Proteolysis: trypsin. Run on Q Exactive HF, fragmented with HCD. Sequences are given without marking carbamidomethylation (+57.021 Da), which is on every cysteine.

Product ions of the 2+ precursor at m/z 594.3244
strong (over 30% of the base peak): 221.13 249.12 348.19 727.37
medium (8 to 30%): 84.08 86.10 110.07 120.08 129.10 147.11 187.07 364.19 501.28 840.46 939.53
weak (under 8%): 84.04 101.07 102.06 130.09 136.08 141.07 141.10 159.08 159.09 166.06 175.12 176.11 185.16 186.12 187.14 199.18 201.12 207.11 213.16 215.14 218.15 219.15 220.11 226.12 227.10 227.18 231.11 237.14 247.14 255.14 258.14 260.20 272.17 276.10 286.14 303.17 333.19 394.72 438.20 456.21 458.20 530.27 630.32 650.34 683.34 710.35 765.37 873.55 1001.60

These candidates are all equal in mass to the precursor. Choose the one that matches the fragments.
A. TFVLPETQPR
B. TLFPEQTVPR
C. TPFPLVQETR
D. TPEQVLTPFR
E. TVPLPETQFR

Selected: A, TFVLPETQPR.

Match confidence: very high
What each peak is: 727.37: y6+ | 249.12: b2+ | 221.13: a2+ | 348.19: b3+ | 120.08: immonium F | 840.46: y7+ | 86.10: immonium L/I | 939.53: y8+ | 364.19: y6++ | 501.28: y4+ | 219.15: int(FV-CO) | 185.16: int(VL-CO) | 101.07: immonium Q | 630.32: y5+ | 84.04: immonium E-H2O | 272.17: y2+ | 102.06: immonium E | 175.12: y1+ | 255.14: y2-NH3+ | 710.35: y6-NH3+ | 456.21: int(PETQ) | 247.14: int(FV) | 227.10: int(PE) | 213.16: int(VL) | 231.11: b2-H2O+ | 226.12: int(QP)